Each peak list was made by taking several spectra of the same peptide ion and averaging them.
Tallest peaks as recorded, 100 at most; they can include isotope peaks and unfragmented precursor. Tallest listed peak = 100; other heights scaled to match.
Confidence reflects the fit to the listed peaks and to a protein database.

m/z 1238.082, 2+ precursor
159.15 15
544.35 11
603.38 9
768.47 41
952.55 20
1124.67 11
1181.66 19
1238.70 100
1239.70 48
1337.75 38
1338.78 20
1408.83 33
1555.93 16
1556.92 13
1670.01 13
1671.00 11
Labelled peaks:
  768.47 y6
  952.55 y8 +AL
  1124.67 y10 +AT
  1181.66 y11 +G
  1337.75 y13 +VG
  1408.83 y14 +A
  1555.93 y15 +F
  1670.01 y16 +N
  159.15 b2 +SA
  603.38 b6-18
  1338.78 y13 M+1
  1556.92 y15 M+1
  1671.00 y16 M+1
Putative IDs:
1. SAEDFAGGANFAVGGATALSPDFFR, fairly confident
Chemical formula: C111H159N29O36
Monoisotopic mass: 2474.1503 Da
Explained intensity: 62%
Bond coverage: 9 of 24

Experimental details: Taxon: Zea mays. Frag. method: HCD. The fragment scans are low resolution (about ±0.5 m/z).